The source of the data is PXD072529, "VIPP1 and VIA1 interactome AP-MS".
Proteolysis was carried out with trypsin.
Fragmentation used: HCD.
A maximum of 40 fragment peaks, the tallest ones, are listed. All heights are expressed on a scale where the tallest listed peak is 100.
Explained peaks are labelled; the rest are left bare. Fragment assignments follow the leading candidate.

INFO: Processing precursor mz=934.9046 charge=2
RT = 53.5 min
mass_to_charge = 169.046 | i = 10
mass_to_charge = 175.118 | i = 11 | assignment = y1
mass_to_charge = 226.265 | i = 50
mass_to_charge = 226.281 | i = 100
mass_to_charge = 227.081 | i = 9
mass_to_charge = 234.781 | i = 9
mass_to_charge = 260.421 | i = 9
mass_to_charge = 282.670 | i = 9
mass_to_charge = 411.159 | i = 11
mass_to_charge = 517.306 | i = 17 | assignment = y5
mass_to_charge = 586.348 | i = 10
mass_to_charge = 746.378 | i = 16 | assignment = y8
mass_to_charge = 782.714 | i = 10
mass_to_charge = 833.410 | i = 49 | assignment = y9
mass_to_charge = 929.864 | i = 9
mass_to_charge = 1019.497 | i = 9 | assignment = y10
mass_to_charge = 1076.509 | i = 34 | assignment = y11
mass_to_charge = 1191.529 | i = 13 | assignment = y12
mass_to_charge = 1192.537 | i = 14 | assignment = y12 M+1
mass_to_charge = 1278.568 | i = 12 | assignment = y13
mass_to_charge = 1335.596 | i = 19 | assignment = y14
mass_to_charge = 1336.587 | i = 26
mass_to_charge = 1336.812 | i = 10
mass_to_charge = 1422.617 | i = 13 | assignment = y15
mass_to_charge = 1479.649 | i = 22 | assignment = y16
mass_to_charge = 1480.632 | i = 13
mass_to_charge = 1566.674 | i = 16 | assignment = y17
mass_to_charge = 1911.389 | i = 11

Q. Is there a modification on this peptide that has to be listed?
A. No.

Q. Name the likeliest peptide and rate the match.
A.
  GGSTSGSGSDGWSGGDSLAAR [very strong, 99%]